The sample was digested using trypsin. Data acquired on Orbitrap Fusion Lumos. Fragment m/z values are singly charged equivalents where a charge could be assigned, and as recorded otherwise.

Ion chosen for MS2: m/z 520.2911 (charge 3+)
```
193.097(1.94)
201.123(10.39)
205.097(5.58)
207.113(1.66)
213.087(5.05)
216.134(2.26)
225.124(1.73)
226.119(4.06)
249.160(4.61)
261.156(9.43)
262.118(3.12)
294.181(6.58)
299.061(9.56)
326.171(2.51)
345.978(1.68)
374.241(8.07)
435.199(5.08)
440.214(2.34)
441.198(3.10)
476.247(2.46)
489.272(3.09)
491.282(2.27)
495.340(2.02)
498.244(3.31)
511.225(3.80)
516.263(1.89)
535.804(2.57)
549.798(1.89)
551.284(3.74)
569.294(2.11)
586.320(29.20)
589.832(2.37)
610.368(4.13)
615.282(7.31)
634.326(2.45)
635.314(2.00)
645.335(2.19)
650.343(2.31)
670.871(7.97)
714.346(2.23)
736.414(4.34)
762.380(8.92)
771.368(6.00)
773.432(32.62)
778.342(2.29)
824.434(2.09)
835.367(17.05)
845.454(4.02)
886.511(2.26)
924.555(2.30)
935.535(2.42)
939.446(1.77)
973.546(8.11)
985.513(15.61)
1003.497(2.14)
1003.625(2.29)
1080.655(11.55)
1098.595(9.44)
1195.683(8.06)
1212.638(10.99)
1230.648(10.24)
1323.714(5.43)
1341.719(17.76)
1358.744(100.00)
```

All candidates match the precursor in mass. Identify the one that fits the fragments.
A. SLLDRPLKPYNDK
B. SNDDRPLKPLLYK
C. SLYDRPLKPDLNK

SLYDRPLKPDLNK, listed as C.

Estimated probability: 99%
Identified fragments: 201.123 b2; 213.087 internal PD; 261.156 y2; 326.171 internal PDL; 374.241 y3; 435.199 internal YDR; 440.214 internal PDLN; 489.272 y4; 491.282 y12+++; 495.340 internal RPLK; 535.804 b9++; 569.294 y5-NH3; 586.320 y5; 589.832 y10-NH3++; 635.314 b5; 670.871 y11-H2O++; 736.414 y12++; 845.454 b7; 924.555 y8; 973.546 b8; 1080.655 y9; 1195.683 y10; 1341.719 y11-NH3; 1358.744 y11